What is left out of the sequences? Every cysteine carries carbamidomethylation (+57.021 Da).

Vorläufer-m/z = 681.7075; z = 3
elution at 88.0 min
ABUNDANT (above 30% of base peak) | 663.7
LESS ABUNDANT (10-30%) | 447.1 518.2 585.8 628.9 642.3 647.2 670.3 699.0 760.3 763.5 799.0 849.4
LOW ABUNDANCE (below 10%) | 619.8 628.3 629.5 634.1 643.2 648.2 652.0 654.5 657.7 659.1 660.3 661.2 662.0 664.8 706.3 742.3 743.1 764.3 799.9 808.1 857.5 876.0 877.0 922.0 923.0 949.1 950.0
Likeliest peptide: LSEVANLWKELLEATAQK
Posterior probability: 99%
Modified residues: none | Elemental formula: C92H151N23O29 | Theoretical neutral mass: 2042.1048 Da | Error: -2.0 ppm | Share of listed intensity explained: 48% | Bonds covered: 11 of 17 | Neutral mass: 2042.101 Da | Stretches of unproven order: L1-S2, A5-L7, W8-E10, A16-Q17
Fragment annotation:
* 447.1 = y4
* 518.2 = y5
* 585.8 = b10++
* 642.3 = b11++
* 647.2 = y6
* 648.2 = y6 M+1
* 659.1 = y11++
* 699.0 = b12++
* 742.3 = y7-H2O
* 743.1 = y7-H2O M+1
* 760.3 = y7
* 763.5 = b13++ or y13-H2O++
* 799.0 = b14++ or y14-H2O++
* 808.1 = y14++
* 849.4 = b15++
* 857.5 = y15++
* 876.0 = b16-H2O++
* 922.0 = y16++
* 949.1 = b17++

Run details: Cleaved with trypsin. Fragmented using CID. Low-resolution MS/MS; allow 0.5 m/z on fragment masses.